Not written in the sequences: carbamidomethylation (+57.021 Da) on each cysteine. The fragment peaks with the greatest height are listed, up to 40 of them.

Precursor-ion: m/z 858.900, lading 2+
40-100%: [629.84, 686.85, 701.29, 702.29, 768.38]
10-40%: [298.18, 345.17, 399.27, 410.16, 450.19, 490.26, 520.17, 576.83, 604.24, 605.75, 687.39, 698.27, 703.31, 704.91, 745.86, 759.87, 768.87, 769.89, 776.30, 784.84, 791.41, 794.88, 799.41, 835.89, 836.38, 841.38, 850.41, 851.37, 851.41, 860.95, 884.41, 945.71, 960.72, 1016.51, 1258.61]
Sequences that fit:
1. KEEATKSIEPGSDYY (confidence 99%)
Modified residues: none
Share of listed intensity explained: 31%
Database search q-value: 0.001
Source protein: Microtubule-associated protein 2 (MAP2, P11137)
Residues: 579-593
Precursor neutral mass: 1715.785 Da
Order not shown by the fragments: E2-K6, S7-E9, G11-D13
Assigned peaks:
y2: 345.17
y5: 604.24
b13²⁺: 686.85
b6: 687.39
y6: 701.29
b14²⁺: 768.38
y14²⁺: 794.88
b9: 1016.51

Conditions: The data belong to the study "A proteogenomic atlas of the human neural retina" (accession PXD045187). The biological source of the sample is Homo sapiens. Sample details: material: neural retina; clinical group: healthy (no visual impairment). Protein digestion was performed with chymotrypsin. Acquired on timsTOF Pro 2. Low-resolution MS/MS; allow 0.5 m/z on fragment masses.